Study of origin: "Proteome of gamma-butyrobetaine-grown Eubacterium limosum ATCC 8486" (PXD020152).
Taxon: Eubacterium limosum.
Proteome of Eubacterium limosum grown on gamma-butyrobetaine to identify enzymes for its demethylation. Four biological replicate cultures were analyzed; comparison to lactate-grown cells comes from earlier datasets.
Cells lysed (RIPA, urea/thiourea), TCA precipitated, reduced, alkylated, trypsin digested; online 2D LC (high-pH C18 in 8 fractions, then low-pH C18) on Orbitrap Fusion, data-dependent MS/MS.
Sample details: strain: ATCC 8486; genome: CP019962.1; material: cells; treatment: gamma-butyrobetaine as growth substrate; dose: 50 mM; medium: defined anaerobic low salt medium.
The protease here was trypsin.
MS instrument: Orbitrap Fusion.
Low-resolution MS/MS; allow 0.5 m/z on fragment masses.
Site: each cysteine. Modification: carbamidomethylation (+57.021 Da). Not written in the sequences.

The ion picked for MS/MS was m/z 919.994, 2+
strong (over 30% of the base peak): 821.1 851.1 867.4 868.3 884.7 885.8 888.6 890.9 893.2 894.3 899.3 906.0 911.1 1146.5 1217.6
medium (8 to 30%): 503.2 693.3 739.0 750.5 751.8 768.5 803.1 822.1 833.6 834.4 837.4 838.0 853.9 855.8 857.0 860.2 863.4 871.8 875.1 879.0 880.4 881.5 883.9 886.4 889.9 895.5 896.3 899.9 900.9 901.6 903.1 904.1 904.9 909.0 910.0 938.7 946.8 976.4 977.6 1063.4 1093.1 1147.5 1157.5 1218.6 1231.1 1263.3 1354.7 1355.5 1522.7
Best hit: ATALQHAGLAESSVWGLK
Reliability: 0.99
PTMs: none
Formula: C82H131N23O25
Theoretical neutral mass: 1837.9686 Da
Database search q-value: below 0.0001
Organism: Eubacterium limosum
Measured neutral mass: 1837.973 Da
Ions assigned:
y4	503.2
b7	693.3
b9	863.4
y17(2+)	884.7
prec-H2O(2+)	911.1
y9	976.4
b11	1063.4
y11	1146.5
y11 iso1	1147.5
y12	1217.6
y12 iso1	1218.6
y13	1354.7
y13 iso1	1355.5
b15	1522.7